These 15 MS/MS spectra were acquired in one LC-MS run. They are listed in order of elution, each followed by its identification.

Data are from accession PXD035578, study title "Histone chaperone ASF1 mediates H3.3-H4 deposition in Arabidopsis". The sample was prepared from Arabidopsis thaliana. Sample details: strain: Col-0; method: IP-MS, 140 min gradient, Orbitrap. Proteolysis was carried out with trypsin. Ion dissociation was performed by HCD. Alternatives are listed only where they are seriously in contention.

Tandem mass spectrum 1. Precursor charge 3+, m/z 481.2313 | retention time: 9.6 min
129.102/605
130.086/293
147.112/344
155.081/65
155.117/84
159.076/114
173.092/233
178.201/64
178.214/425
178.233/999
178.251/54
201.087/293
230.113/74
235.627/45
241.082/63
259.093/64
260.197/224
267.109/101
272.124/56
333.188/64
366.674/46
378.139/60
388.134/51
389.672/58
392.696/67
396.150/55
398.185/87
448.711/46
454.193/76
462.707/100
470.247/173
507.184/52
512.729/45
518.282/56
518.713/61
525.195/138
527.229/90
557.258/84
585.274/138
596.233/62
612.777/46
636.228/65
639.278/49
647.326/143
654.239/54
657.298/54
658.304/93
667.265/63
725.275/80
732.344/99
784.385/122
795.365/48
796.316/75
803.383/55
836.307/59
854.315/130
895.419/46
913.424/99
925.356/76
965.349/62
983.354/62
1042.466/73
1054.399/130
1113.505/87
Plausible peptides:
* KAEAEEHEEELK [almost certain]
Elemental formula: C60H96N16O25 | Theoretical neutral mass: 1440.6733 Da | Bond coverage: 10 of 11
Fragment ions:
y1	147.112
y2	260.197
y4	518.282
y5	647.326
y6	784.385
y6²⁺	392.696
y7	913.424
y8	1042.466
y9	1113.505
y9²⁺	557.258
y11²⁺	657.298
b6	658.304
b7	795.365
b7²⁺	398.185
b8²⁺	462.707
b9²⁺	527.229
y1-H2O	129.102
y1-NH3	130.086
y7-H2O	895.419
y8-H2O²⁺	512.729
y10-H2O²⁺	612.777
b7-NH3²⁺	389.672
b8-NH3²⁺	454.193
b9-NH3²⁺	518.713
internal-AEA	272.124
internal-EEH-H2O	378.139
internal-EEE	388.134
internal-EEH	396.150
internal-EEHE	525.195

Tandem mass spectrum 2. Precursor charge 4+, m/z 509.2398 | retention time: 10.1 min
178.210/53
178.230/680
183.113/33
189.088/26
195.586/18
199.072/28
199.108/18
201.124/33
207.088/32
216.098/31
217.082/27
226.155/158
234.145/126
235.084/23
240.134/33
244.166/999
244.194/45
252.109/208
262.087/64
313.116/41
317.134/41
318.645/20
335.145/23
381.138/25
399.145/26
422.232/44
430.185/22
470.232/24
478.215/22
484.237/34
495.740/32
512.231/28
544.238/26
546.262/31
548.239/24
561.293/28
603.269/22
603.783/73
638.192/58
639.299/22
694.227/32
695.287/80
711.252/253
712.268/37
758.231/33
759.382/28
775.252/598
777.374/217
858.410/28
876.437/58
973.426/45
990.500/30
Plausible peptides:
* EKNENGGVDTNVGNKEDSK [highly likely]
Elemental formula: C80H132N26O36 | Theoretical neutral mass: 2032.9298 Da | Bond coverage: 7 of 18
Fragment ions:
y2	234.145
y4	478.215
y7	777.374
y8	876.437
y9	990.500
y9²⁺	495.740
y10²⁺	546.262
y11²⁺	603.783
b2-H2O	240.134

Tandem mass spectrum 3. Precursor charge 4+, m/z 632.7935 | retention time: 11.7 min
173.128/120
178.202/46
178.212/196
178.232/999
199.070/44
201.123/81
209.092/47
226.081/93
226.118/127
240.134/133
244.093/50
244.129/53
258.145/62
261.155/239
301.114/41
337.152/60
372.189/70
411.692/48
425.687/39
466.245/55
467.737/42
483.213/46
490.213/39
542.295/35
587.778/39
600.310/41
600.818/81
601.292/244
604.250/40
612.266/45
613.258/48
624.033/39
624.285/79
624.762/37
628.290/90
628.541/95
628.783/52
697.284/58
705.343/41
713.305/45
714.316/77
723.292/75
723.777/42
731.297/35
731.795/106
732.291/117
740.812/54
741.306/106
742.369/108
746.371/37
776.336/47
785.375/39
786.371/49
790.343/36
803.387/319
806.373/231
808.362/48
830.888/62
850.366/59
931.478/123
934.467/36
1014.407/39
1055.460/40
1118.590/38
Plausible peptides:
* ENKEETHENNGESVKGENLENK [highly likely]
Elemental formula: C101H162N32O44 | Theoretical neutral mass: 2527.1423 Da | Bond coverage: 8 of 21
Fragment ions:
y2	261.155
y6	746.371
y7	803.387
y8	931.478
y8²⁺	466.245
y15²⁺	830.888
b2	244.093
b3	372.189
b10²⁺	613.258
y2-NH3	244.129
y7-H2O	785.375
y7-NH3	786.371
b2-H2O	226.081
b4-H2O	483.213
b5-H2O	612.266
b6-H2O	713.305
b7-H2O	850.366
b7-H2O²⁺	425.687
b8-H2O²⁺	490.213
b10-H2O²⁺	604.250
b12-H2O²⁺	697.284
b13-H2O²⁺	740.812
b14-H2O²⁺	790.343
precursor-H2O⁴⁺	628.290
precursor-NH3⁴⁺	628.541
internal-NGE	301.114

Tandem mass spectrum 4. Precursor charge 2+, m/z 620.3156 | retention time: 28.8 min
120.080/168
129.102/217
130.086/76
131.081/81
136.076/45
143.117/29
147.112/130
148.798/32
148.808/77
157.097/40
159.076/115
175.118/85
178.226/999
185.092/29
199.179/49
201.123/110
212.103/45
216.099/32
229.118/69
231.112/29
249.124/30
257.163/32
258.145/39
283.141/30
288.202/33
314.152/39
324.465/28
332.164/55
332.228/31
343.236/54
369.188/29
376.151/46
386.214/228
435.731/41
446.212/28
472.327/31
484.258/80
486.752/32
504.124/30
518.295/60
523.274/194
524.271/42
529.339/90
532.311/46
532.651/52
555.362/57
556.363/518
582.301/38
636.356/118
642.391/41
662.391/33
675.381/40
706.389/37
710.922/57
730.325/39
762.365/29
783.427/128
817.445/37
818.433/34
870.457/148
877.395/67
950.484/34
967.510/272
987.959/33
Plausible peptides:
* SANPSFLHPNR [almost certain]
Elemental formula: C54H82N18O16 | Theoretical neutral mass: 1238.6156 Da | Bond coverage: 8 of 10
Fragment ions:
y1	175.118
y3	386.214
y4	523.274
y5	636.356
y6	783.427
y7	870.457
y7²⁺	435.731
y8	967.510
y8²⁺	484.258
b2	159.076
y3-NH3	369.188
y8-NH3	950.484
a2	131.081
internal-ANP	283.141
internal-PSFLH	582.301
immonium F	120.080

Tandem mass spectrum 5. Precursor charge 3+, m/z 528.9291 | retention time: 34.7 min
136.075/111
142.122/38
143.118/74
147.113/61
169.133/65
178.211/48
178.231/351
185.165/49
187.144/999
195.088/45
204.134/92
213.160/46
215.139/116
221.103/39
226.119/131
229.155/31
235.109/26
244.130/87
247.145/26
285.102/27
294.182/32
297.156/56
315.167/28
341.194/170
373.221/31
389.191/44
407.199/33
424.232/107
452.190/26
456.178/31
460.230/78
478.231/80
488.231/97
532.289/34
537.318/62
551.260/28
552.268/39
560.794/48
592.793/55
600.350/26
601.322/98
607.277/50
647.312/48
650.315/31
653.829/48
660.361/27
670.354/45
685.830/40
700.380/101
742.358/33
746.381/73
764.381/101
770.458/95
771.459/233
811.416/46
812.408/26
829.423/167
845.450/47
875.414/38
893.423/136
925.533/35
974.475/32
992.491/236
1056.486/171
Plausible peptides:
* TLADKYEYIM(ox)HGK [almost certain]
Elemental formula: C71H109N17O22S | Theoretical neutral mass: 1583.7654 Da | Bond coverage: 12 of 12
Fragment ions:
y1	147.113
y2	204.134
y3	341.194
y4	488.231
y5	601.322
y6	764.381
y7	893.423
y8	1056.486
y9²⁺	592.793
y10²⁺	650.315
y11²⁺	685.830
y12²⁺	742.358
b2	215.139
y4-CH4SO	424.232
y5-CH4SO	537.318
y6-CH4SO	700.380
y7-CH4SO	829.423
y7-H2O	875.414
y8-CH4SO	992.491
y9-CH4SO²⁺	560.794
y11-CH4SO²⁺	653.829
a2	187.144
internal-HG	195.088
internal-DK	244.130
internal-M(ox)H	285.102
internal-ADK	315.167
internal-YEY	456.178
internal-ADKY	478.231
immonium Y	136.075

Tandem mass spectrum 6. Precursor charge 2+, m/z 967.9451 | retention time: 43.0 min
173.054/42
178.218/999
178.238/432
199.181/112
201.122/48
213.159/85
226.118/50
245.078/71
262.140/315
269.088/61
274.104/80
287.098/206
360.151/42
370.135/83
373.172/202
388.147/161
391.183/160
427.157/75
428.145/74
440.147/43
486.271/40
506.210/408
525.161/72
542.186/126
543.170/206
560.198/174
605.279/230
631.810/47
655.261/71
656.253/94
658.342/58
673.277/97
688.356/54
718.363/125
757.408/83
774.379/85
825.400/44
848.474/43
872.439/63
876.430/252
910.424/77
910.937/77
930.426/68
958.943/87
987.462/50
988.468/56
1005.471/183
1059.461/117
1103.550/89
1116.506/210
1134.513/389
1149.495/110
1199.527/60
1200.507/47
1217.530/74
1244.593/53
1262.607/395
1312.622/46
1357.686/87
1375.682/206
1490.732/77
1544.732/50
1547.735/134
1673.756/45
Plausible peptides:
* DGNTGDIKEEGTLVDEDK [almost certain]
Elemental formula: C78H127N21O36 | Theoretical neutral mass: 1933.8753 Da | Bond coverage: 15 of 17
Fragment ions:
y2	262.140
y3	391.183
y4	506.210
y5	605.279
y6	718.363
y8	876.430
y9	1005.471
y10	1134.513
y11	1262.607
y11²⁺	631.810
y12	1375.682
y12²⁺	688.356
y13	1490.732
y14	1547.735
y14²⁺	774.379
y17²⁺	910.424
b2	173.054
b3	287.098
b4	388.147
b6	560.198
b7	673.277
b9	930.426
b10	1059.461
b12	1217.530
b15	1544.732
b16	1673.756
y3-H2O	373.172
y9-H2O	987.462
y10-H2O	1116.506
y11-H2O	1244.593
y12-H2O	1357.686
b3-H2O	269.088
b4-H2O	370.135
b5-H2O	427.157
b5-NH3	428.145
b6-H2O	542.186
b6-NH3	543.170
b7-H2O	655.261
b7-NH3	656.253
b12-H2O	1199.527
b12-NH3	1200.507
b13-H2O	1312.622
a4	360.151
precursor-H2O²⁺	958.943
internal-LV	213.159
internal-DE	245.078
internal-TGD	274.104
y9-H2O isotope	988.468

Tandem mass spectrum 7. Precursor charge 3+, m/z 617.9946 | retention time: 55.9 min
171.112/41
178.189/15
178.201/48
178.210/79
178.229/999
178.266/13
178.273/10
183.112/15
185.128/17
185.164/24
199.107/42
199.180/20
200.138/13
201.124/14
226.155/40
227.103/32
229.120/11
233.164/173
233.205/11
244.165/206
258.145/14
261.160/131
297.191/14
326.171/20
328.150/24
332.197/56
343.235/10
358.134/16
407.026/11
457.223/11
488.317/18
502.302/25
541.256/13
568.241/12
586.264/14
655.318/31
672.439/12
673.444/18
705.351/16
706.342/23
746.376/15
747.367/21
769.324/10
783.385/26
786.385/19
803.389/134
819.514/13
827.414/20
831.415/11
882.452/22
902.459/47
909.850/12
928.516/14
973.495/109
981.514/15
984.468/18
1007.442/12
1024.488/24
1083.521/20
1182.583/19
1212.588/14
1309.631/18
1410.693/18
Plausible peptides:
* TPEVNSPAKEEIDVVPK [highly likely]
Elemental formula: C81H134N20O29 | Theoretical neutral mass: 1850.9626 Da | Bond coverage: 8 of 16
Fragment ions:
y2	244.165
y3	343.235
y8	928.516
b2	199.107
b3	328.150
b5	541.256
b11	1182.583
b13	1410.693
y2-H2O	226.155
b14-H2O²⁺	746.376
a2	171.112

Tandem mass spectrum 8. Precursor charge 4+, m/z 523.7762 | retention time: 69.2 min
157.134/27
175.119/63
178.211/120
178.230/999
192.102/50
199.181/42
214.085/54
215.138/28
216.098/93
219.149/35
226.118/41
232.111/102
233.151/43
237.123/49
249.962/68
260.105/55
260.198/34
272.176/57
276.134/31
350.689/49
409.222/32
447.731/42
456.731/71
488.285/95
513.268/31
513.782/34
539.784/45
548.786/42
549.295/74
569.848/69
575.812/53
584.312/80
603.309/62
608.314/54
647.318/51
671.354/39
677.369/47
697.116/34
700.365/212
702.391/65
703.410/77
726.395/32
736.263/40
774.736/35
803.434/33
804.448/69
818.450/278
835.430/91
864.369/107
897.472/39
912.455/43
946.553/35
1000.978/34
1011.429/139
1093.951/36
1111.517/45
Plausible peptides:
* EAGIKFEHLAAPQPDEIAR [highly likely]
Elemental formula: C93H146N26O29 | Theoretical neutral mass: 2091.0749 Da | Bond coverage: 8 of 18
Fragment ions:
y1	175.119
y4	488.285
y5	603.309
y6	700.365
y6²⁺	350.689
b8	912.455
b8²⁺	456.731
b9²⁺	513.268
b10²⁺	548.786
b11²⁺	584.312
b8-H2O²⁺	447.731
b10-H2O²⁺	539.784

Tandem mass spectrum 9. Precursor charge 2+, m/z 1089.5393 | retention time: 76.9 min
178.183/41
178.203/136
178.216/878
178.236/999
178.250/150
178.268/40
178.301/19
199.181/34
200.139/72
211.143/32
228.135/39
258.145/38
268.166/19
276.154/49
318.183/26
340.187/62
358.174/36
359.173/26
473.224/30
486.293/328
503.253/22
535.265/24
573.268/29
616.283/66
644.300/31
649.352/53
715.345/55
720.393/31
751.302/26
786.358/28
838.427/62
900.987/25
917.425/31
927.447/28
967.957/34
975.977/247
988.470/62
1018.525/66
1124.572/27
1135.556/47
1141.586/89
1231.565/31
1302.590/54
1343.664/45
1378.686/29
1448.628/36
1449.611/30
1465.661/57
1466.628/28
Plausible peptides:
* NIPPYNTAATTANEAYPLEK [highly likely]
Elemental formula: C97H148N24O33 | Theoretical neutral mass: 2177.0641 Da | Bond coverage: 8 of 19
Fragment ions:
y2	276.154
y4	486.293
y5	649.352
y6	720.393
y10	1135.556
y13	1378.686
y17²⁺	927.447
y18²⁺	975.977
b2	228.135
y2-H2O	258.145
a2	200.139
internal-PLE	340.187
internal-PPY	358.174
internal-YPLE	503.253
internal-PPYNT	573.268
internal-PPYNTA	644.300

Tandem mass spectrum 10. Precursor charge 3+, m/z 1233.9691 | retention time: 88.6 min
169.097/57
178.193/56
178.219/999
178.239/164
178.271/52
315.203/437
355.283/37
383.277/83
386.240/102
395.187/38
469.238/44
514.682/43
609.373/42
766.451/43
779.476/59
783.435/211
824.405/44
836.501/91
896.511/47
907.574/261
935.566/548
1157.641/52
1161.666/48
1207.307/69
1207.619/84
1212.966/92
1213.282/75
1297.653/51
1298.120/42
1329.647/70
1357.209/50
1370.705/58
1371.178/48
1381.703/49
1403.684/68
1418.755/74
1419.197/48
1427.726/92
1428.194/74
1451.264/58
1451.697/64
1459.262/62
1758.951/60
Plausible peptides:
* RIIPEAVGVPQQENNIM(ox)INGESHNFLPASAAAPAK [highly likely]
Elemental formula: C161H259N47O51S | Theoretical neutral mass: 3698.8839 Da | Bond coverage: 11 of 34
Fragment ions:
y3	315.203
y4	386.240
y9	783.435
y10	896.511
y12	1157.641
b3	383.277
b5	609.373
b7	779.476
b8	836.501
b9	935.566
b16	1758.951
a3	355.283
a9	907.574
internal-PASAAA	469.238

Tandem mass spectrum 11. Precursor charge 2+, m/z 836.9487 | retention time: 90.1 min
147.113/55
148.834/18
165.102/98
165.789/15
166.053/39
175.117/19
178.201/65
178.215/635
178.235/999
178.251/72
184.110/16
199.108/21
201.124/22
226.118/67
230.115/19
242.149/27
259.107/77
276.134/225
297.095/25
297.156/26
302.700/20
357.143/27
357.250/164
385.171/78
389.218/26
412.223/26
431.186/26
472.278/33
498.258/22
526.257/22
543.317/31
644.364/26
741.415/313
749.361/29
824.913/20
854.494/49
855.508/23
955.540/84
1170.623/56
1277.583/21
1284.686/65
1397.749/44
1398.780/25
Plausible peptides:
* FQLNSQTLPTADPLK [almost certain]
Elemental formula: C75H121N19O24 | Theoretical neutral mass: 1671.8832 Da | Bond coverage: 11 of 14
Fragment ions:
y1	147.113
y3	357.250
y4	472.278
y5	543.317
y6	644.364
y7	741.415
y8	854.494
y9	955.540
y11	1170.623
y12	1284.686
y13	1397.749
b2	276.134
b3	389.218
b2-NH3	259.107
internal-PTAD	385.171
internal-NSQT	431.186

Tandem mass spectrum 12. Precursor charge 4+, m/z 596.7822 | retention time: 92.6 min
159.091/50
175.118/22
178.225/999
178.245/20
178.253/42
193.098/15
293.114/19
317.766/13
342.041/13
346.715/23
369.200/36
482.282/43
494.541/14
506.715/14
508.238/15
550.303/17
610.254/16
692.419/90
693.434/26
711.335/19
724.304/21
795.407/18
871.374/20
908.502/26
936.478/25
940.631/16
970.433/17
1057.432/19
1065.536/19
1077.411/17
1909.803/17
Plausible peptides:
* VGGDSHGVNFWYEEDPLIGHR [highly likely]
Elemental formula: C107H150N30O33 | Theoretical neutral mass: 2383.0982 Da | Bond coverage: 8 of 20
Fragment ions:
y1	175.118
y3	369.200
y4	482.282
y6	692.419
y6²⁺	346.715
y8	936.478
y9	1065.536
b7	610.254
b10	970.433
immonium W	159.091

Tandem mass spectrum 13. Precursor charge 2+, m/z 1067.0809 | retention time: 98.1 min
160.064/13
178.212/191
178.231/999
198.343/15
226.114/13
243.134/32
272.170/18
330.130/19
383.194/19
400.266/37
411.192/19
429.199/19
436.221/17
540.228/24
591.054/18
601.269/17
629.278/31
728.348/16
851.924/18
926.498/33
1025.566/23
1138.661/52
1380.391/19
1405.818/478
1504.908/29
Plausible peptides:
* EGLEEAVPGIIVTVNPDKPR [highly likely]
Elemental formula: C94H157N25O31 | Theoretical neutral mass: 2132.1477 Da | Bond coverage: 8 of 19
Fragment ions:
y2	272.170
y3	400.266
y8	926.498
y9	1025.566
y10	1138.661
y13	1405.818
y14	1504.908
b4	429.199
b6	629.278
b7	728.348
b4-H2O	411.192
b5-H2O	540.228
internal-EEA	330.130

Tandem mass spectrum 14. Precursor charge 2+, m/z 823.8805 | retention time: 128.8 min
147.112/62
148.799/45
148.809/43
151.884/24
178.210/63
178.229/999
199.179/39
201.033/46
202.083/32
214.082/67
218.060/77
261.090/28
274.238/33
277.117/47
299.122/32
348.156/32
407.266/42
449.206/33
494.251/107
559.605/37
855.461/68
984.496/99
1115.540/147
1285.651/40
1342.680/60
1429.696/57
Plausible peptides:
* GC(cam)SGGLMETAFEFIK [almost certain]
Elemental formula: C72H111N17O23S2 | Theoretical neutral mass: 1645.7480 Da | Bond coverage: 8 of 14
Fragment ions:
y1	147.112
y3	407.266
y7	855.461
y8	984.496
y9	1115.540
y11	1285.651
y12	1342.680
y13	1429.696
b2	218.060
internal-SGG	202.083
internal-AFE	348.156
internal-ETAF	449.206

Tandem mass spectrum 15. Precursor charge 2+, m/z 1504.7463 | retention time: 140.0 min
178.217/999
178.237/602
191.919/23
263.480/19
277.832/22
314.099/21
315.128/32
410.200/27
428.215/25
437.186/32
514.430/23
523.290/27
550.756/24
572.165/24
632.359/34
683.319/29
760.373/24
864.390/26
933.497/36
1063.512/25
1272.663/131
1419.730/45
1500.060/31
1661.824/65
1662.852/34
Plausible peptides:
* EGQILC(cam)YIEQLGGQFPIESDVTGEVVK [highly likely]
Elemental formula: C133H210N32O45S | Theoretical neutral mass: 3007.4849 Da | Bond coverage: 7 of 26
Fragment ions:
y6	632.359
y12	1272.663
y13	1419.730
y16	1661.824
b3	315.128
b4	428.215
b7	864.390
b4-H2O	410.200
b5-H2O	523.290
b6-H2O	683.319
internal-LC(cam)Y	437.186